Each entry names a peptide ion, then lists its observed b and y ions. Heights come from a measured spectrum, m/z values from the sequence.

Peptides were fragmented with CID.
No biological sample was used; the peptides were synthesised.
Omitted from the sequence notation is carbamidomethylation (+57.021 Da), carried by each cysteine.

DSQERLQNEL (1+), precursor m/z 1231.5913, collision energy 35
375.187 <0.1> y3
460.167 <0.4> b4
503.246 <0.2> y4
616.269 <2.8> b5
616.330 <2.8> y5
729.353 <1.0> b6
772.431 <11.1> y6
857.411 <1.5> b7
901.474 <1.3> y7
971.454 <3.1> b8
1029.532 <1.5> y8
1100.497 <12.8> b9
1116.564 <100.0> y9

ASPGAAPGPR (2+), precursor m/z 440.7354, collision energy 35
159.076 <0.4> b2
175.119 <1.2> y1
249.145 <0.1> y5^2
256.129 <0.8> b3
272.172 <2.2> y2
313.151 <0.3> b4
313.174 <0.3> y7^2
329.193 <0.2> y3
361.701 <100.0> y8^2
384.188 <1.7> b5
405.217 <0.9> y9^2
426.246 <3.8> y4
455.225 <2.3> b6
497.283 <2.1> y5
552.278 <0.3> b7
568.320 <0.6> y6
625.342 <0.8> y7
706.352 <0.1> b9
722.394 <2.0> y8

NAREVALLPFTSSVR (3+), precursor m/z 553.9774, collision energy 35
175.119 <0.4> y1
181.113 <0.1> y3^2
186.087 <0.1> b2
236.119 <0.1> b4^2
274.187 <0.7> y2
275.153 <0.2> y5^2
321.172 <0.4> b6^2
342.188 <0.9> b3
361.219 <2.5> y3
377.714 <8.0> b7^2
397.214 <100.0> y7^2
434.256 <57.5> b8^2
448.251 <5.2> y4
453.756 <10.3> y8^2
471.231 <0.7> b4
482.782 <4.8> b9^2
510.298 <0.8> y9^2
549.299 <0.2> y5
556.317 <0.1> b10^2
570.299 <0.8> b5
606.840 <4.0> b11^2
641.337 <5.2> b6
650.356 <3.1> b12^2
659.872 <0.2> y12^2
693.872 <0.7> b13^2
696.367 <3.7> y6
743.407 <0.9> b14^2
754.421 <21.8> b7
773.441 <0.2> y14^2
793.420 <59.3> y7
867.505 <40.6> b8
906.504 <1.5> y8
964.557 <0.1> b9
1019.588 <0.1> y9
1090.625 <0.1> y10
1111.626 <0.1> b10

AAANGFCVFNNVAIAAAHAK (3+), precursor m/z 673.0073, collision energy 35
214.119 <3.3> b3
218.150 <1.8> y2
249.145 <2.4> y5^2
328.162 <5.3> b4
341.206 <3.6> y7^2
355.209 <4.0> y3
376.724 <7.0> y8^2
385.183 <3.8> b5
426.246 <5.8> y4
426.259 <5.8> y9^2
483.280 <3.6> y10^2
497.283 <11.1> y5
532.251 <6.5> b6
540.301 <15.3> y11^2
568.320 <23.4> y6
613.836 <24.4> y12^2
663.370 <35.7> y13^2
681.404 <13.7> y7
692.282 <2.0> b7
743.385 <100.0> y14^2
752.441 <50.4> y8
791.350 <6.1> b8
816.919 <58.5> y15^2
845.430 <77.6> y16^2
851.510 <5.9> y9
900.436 <4.6> b18^2
902.452 <55.4> y17^2
935.954 <2.0> b19^2
937.970 <42.2> y18^2
938.419 <42.2> b9
965.553 <4.1> y10
973.489 <2.2> y19^2
1052.462 <2.0> b10
1079.596 <1.5> y11
1166.505 <4.7> b11
1226.664 <1.2> y12
1265.573 <1.7> b12
1336.610 <3.1> b13
1449.694 <0.4> b14
1591.769 <0.1> b16

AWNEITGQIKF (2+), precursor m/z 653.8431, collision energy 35
258.124 <18.9> b2
294.181 <46.6> y2
347.200 <0.5> y6^2
372.167 <8.6> b3
407.265 <16.2> y3
468.263 <0.4> y8^2
501.209 <21.4> b4
525.285 <6.8> y9^2
535.324 <6.7> y4
571.304 <17.7> b10^2
592.345 <48.7> y5
614.293 <42.0> b5
618.325 <5.9> y10^2
693.393 <60.7> y6
715.341 <28.7> b6
772.362 <4.6> b7
806.477 <29.9> y7
900.421 <19.1> b8
935.520 <23.4> y8
1013.505 <100.0> b9
1049.563 <49.5> y9
1141.600 <10.1> b10
1235.642 <0.1> y10

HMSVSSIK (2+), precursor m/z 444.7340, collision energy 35
147.113 <8.0> y1
228.107 <0.2> b4^2
260.197 <3.0> y2
267.168 <0.1> y5^2
269.107 <48.1> b2
310.684 <0.1> y6^2
315.139 <0.2> b6^2
347.229 <1.9> y3
356.139 <2.4> b3
371.681 <1.5> b7^2
376.205 <0.9> y7^2
434.261 <4.6> y4
455.207 <2.0> b4
533.329 <6.0> y5
542.239 <2.7> b5
620.361 <100.0> y6
629.271 <9.2> b6
742.355 <10.6> b7
751.402 <58.2> y7

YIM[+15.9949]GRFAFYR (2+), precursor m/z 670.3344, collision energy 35
277.155 <43.1> b2
319.160 <1.8> b5^2
338.182 <26.6> y2
352.182 <1.5> y5^2
424.190 <14.1> b3
430.232 <13.8> y6^2
458.743 <44.6> y7^2
481.212 <7.5> b4
485.251 <25.5> y3
501.747 <12.4> b8^2
532.261 <21.6> y8^2
556.288 <43.2> y4
583.279 <6.3> b9^2
703.356 <92.6> y5
784.381 <14.2> b6
855.418 <33.7> b7
859.457 <3.3> y6
916.479 <10.4> y7
1002.487 <69.5> b8
1063.514 <6.1> y8
1165.550 <100.0> b9
1176.598 <0.6> y9

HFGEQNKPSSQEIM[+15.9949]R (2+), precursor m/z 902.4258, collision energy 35
285.135 <11.3> b2
322.154 <1.9> y2
342.156 <2.0> b3
435.238 <7.9> y3
469.728 <0.5> b8^2
471.199 <14.7> b4
482.232 <1.3> y8^2
546.279 <0.9> y9^2
556.760 <0.8> b10^2
564.281 <3.9> y4
599.257 <14.0> b5
603.301 <1.5> y10^2
620.789 <0.4> b11^2
667.330 <1.8> y11^2
685.310 <4.8> b12^2
692.340 <3.4> y5
713.300 <22.4> b6
741.852 <0.7> b13^2
760.362 <42.1> y13^2
779.372 <3.2> y6
833.896 <45.4> y14^2
841.395 <87.2> b7
866.404 <9.7> y7
938.448 <1.5> b8
963.456 <100.0> y8
1025.480 <2.4> b9
1091.551 <9.9> y9
1112.512 <1.2> b10
1205.594 <14.8> y10
1240.571 <3.5> b11
1333.653 <4.9> y11
1369.613 <10.6> b12
1462.695 <3.8> y12
1482.697 <4.2> b13
1519.717 <14.1> y13
1629.733 <5.4> b14
1666.785 <0.9> y14

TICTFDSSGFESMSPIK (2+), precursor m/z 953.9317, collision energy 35
357.250 <11.8> y3
375.170 <3.8> b3
444.282 <20.5> y4
476.217 <1.8> b4
498.247 <0.8> y9^2
575.322 <7.0> y5
585.279 <1.1> y11^2
623.286 <2.9> b5
662.354 <21.6> y6
716.327 <5.1> y13^2
738.313 <12.2> b6
766.851 <1.7> y14^2
791.397 <18.3> y7
825.345 <10.4> b7
846.866 <100.0> y15^2
903.408 <3.3> y16^2
912.377 <6.2> b8
938.465 <15.0> y8
969.398 <1.6> b9
995.487 <32.0> y9
1082.519 <27.5> y10
1116.467 <7.4> b10
1169.551 <33.8> y11
1245.509 <10.0> b11
1284.578 <49.9> y12
1332.541 <4.5> b12
1431.646 <19.7> y13
1463.582 <13.8> b13
1532.694 <28.8> y14
1550.614 <12.3> b14
1647.667 <0.5> b15
1692.724 <8.4> y15
1760.751 <5.6> b16